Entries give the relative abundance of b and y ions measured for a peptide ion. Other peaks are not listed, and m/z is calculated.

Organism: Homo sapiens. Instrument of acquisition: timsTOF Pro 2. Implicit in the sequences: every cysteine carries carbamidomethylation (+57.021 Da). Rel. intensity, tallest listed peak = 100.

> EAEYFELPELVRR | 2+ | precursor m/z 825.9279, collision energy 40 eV
330.130 [100] b3
331.220 [39] y2
493.193 [92] b4
543.373 [49] y4
672.415 [76] y5
769.304 [37] b6
769.468 [28] y6
882.552 [30] y7
979.441 [14] b8
1011.595 [34] y8
1158.663 [12] y9
1221.567 [12] b10
1320.636 [12] b11

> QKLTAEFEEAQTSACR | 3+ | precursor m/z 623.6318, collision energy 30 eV
406.187 [10] y3
461.706 [44] y8^2+
474.245 [53] b8^2+
493.219 [51] y4
526.227 [44] y9^2+
538.767 [56] b9^2+
542.330 [39] b5
574.285 [57] b10^2+
594.266 [100] y5
722.325 [38] y6
793.362 [52] y7
818.441 [11] b7
922.405 [10] y8
947.483 [22] b8
1051.447 [13] y9
1147.563 [33] b10

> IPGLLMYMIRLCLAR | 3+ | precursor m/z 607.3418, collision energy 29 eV
788.438 [67] b7
788.456 [100] y6
805.441 [11] y13^2+
901.540 [44] y7
919.478 [43] b8
1032.562 [11] b9
1032.580 [48] y8

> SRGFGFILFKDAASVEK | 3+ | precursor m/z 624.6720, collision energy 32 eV
276.155 [55] y2
424.230 [48] y8^2+
439.748 [64] b8^2+
462.256 [25] y4
497.764 [13] y9^2+
505.252 [21] b5
513.282 [42] b9^2+
533.293 [43] y5
554.306 [25] y10^2+
577.329 [25] b10^2+
604.330 [74] y6
634.843 [38] b11^2+
652.320 [100] b6
670.362 [33] b12^2+
684.382 [48] y12^2+
719.357 [29] y7
765.404 [24] b7
847.452 [21] y8
878.488 [26] b8
994.520 [11] y9
1025.557 [26] b9
1107.604 [12] y10
1153.652 [11] b10
1268.679 [23] b11

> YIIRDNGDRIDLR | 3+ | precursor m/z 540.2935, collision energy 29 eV
288.203 [44] y2
336.711 [22] y5^2+
394.225 [15] y6^2+
479.757 [100] y8^2+
516.314 [26] y4
537.270 [45] y9^2+
546.340 [12] b4
552.283 [22] b9^2+
615.321 [45] y10^2+
661.367 [27] b5
666.339 [54] b11^2+
775.410 [23] b6
947.458 [6] b8

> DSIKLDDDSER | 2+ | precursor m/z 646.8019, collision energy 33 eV
391.194 [38] y3
444.245 [28] b4
506.221 [100] y4
557.329 [12] b5
621.247 [58] y5
736.274 [57] y6
849.358 [77] y7
977.453 [14] y8
1090.537 [14] y9
1118.485 [35] b10

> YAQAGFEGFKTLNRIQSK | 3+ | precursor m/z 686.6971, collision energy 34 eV
363.166 [49] b3
429.761 [36] y7^2+
434.203 [31] b4
475.287 [27] y4
544.333 [12] y9^2+
617.867 [15] y10^2+
631.389 [51] y5
646.378 [50] y11^2+
710.899 [40] y12^2+
745.432 [13] y6
812.944 [95] y14^2+
848.462 [60] y15^2+
848.944 [33] b15^2+
912.492 [100] y16^2+
912.973 [92] b16^2+
948.010 [48] y17^2+
959.563 [40] y8
1087.658 [12] y9
1291.748 [35] y11
1420.791 [29] y12

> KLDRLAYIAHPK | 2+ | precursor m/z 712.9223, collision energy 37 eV
244.166 [100] y2
381.224 [49] y3
452.262 [40] y4
565.346 [48] y5
728.409 [11] y6
860.499 [36] b7
973.583 [36] b8
1044.620 [94] b9
1181.679 [66] b10
1183.658 [12] y10

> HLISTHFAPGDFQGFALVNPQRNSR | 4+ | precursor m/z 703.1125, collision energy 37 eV
251.150 [25] b2
345.190 [88] b6^2+
364.234 [36] b3
418.724 [53] b7^2+
451.266 [26] b4
454.243 [78] b8^2+
485.762 [25] y8^2+
502.769 [76] b9^2+
532.295 [39] y4
542.305 [31] y9^2+
552.314 [66] b5
577.823 [76] y10^2+
588.793 [27] b11^2+
651.357 [14] y11^2+
660.354 [16] y5
679.868 [93] y12^2+
689.373 [45] b6
743.897 [15] y13^2+
817.432 [34] y14^2+
871.449 [27] y7
874.945 [28] y15^2+
903.456 [42] y16^2+
951.982 [100] y17^2+
987.501 [15] y18^2+
1061.035 [74] y19^2+
1061.553 [16] b10
1083.602 [65] y9
1486.787 [12] y13

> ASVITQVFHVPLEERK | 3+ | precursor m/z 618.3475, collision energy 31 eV
258.145 [44] b3
432.257 [44] y3
472.277 [36] b5
504.285 [58] y8^2+
627.354 [71] y10^2+
691.383 [69] y11^2+
711.393 [100] b13^2+
741.907 [46] y12^2+
771.436 [81] y6
798.449 [59] y13^2+
870.504 [36] y7
1007.563 [49] y8
1154.632 [44] y9

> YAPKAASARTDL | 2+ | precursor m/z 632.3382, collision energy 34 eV
235.108 [51] b2
348.177 [57] y3
531.293 [25] b5
602.330 [58] b6
662.347 [71] y6
689.362 [57] b7
733.384 [63] y7
804.421 [93] y8
916.500 [25] b9
932.516 [100] y9
1029.569 [52] y10
1100.606 [29] y11

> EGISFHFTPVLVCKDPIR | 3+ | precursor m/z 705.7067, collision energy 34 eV
314.692 [13] y5^2+
385.256 [100] y3
387.187 [43] b4
394.708 [80] y6^2+
444.242 [45] y7^2+
500.283 [56] y4
500.784 [34] y8^2+
558.280 [41] b10^2+
598.845 [19] y10^2+
614.822 [69] b11^2+
628.378 [20] y5
649.368 [55] y11^2+
671.315 [21] b6
722.903 [21] y12^2+
788.408 [35] y6
791.432 [9] y13^2+
818.383 [55] b7
864.966 [66] y14^2+
865.932 [39] b15^2+
887.477 [40] y7
908.482 [18] y15^2+
919.431 [44] b8
1000.561 [8] y8
1115.552 [10] b10
1196.682 [19] y10
1228.636 [8] b11
1327.704 [22] b12

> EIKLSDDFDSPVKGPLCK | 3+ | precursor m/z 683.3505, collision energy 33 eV
307.143 [38] y2
351.702 [31] y6^2+
420.228 [6] y3
449.763 [21] y8^2+
484.313 [23] b4
493.279 [100] y9^2+
517.280 [18] y4
532.251 [38] b9^2+
550.792 [23] y10^2+
571.345 [35] b5
574.302 [26] y5
624.326 [28] y11^2+
681.840 [24] y12^2+
702.397 [14] y6
739.353 [7] y13^2+
782.869 [34] y14^2+
801.399 [17] b7
801.465 [28] y7
839.411 [40] y15^2+
871.454 [34] b16^2+
898.518 [27] y8
903.459 [42] y16^2+
985.550 [11] y9
1063.494 [19] b9
1100.577 [7] y10
1247.579 [24] b11
1247.645 [24] y11
1531.764 [12] b14

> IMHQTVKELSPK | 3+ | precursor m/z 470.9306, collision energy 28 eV
244.166 [38] y2
331.198 [47] y3
382.191 [100] b3
510.249 [14] b4
573.324 [16] y5
583.830 [75] y10^2+
584.313 [57] b10^2+
611.297 [58] b5
649.350 [36] y11^2+
701.419 [28] y6
800.488 [14] y7
1029.594 [53] y9